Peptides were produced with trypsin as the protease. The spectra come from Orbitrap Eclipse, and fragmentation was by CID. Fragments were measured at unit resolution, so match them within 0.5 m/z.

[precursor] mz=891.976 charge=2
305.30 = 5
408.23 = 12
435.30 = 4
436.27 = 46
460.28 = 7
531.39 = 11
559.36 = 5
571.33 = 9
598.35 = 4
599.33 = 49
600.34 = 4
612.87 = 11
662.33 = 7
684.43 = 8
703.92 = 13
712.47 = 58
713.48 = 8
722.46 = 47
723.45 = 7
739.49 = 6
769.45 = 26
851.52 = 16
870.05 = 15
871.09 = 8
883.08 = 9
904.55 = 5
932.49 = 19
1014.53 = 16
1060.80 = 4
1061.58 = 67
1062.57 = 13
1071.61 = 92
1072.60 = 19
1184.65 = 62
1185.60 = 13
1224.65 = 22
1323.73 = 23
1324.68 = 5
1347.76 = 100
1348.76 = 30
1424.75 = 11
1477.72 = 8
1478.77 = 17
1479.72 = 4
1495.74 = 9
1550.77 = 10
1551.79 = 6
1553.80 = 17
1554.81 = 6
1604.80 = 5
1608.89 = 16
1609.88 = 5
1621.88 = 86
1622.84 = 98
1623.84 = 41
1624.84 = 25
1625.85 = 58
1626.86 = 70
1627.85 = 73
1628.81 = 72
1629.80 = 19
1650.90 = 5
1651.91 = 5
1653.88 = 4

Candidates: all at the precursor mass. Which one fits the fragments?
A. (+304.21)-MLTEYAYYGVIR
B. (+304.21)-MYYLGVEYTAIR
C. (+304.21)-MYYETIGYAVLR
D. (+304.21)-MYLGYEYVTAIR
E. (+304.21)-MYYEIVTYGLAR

Answer: D ((+304.21)-MYLGYEYVTAIR). Series b and y, matched ions: 4 for A, 11 for B, 6 for C, 19 for D and 6 for E.

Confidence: very strong, 99%
Fragment ions:
* 408.23 = a1
* 436.27 = b1
* 460.28 = y4
* 559.36 = y5
* 571.33 = a2
* 599.33 = b2
* 600.34 = b2 13C
* 684.43 = a3
* 712.47 = b3
* 713.48 = b3 13C
* 722.46 = y6
* 723.45 = y6 13C
* 769.45 = b4
* 851.52 = y7
* 883.08 = precursor-18^2
* 904.55 = a5
* 932.49 = b5
* 1014.53 = y8
* 1061.58 = b6
* 1062.57 = b6 13C
* 1071.61 = y9
* 1072.60 = y9 13C
* 1184.65 = y10
* 1185.60 = y10 13C
* 1224.65 = b7
* 1323.73 = b8
* 1324.68 = b8 13C
* 1347.76 = y11
* 1348.76 = y11 13C
* 1424.75 = b9
* 1477.72 = b10-18
* 1478.77 = b10-17
* 1479.72 = b10-17 13C
* 1495.74 = b10
* 1608.89 = b11
* 1609.88 = b11 13C